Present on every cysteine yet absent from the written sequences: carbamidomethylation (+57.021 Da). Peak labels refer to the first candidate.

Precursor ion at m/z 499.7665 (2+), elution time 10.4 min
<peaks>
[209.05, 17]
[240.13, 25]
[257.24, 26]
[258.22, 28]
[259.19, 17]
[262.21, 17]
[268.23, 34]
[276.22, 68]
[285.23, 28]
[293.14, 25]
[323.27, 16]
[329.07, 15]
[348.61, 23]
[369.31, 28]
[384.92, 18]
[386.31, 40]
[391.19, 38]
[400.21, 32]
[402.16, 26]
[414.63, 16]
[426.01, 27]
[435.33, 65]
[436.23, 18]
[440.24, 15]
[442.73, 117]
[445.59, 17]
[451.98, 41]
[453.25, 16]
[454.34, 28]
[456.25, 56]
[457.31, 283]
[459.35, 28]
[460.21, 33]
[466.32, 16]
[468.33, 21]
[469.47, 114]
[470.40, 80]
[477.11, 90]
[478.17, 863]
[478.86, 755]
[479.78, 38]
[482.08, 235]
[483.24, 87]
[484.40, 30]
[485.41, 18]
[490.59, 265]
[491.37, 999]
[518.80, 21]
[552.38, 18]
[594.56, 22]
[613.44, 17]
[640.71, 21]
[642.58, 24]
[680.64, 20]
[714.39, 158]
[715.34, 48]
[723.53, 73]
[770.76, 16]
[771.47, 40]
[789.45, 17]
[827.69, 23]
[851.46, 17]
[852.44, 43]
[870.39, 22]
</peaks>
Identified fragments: 257.24 a2, 258.22 y2-18, 268.23 b2-17, 276.22 y2, 285.23 b2, 369.31 b3-17, 386.31 b3, 457.31 b4, 490.59 precursor-18(2+), 714.39 y6, 715.34 y6 M+1, 723.53 b6, 852.44 b7
Match: K[Carbamyl]LTAHEEK (confidence 0.45) / [Carbamyl]-KLTAHEEK (confidence 0.35)
Measured neutral mass: 997.518 Da

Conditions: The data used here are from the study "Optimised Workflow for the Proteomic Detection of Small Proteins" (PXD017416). The sample was taken from Bacillus subtilis subsp. subtilis str. 168. Recorded for this sample: strain: 168 trp+; material: cells; extract: Lys-C digest; method: LTQ Orbitrap Elite, CID. Fragmentation technique: CID. MS2 resolution: low (0.5 m/z tolerance).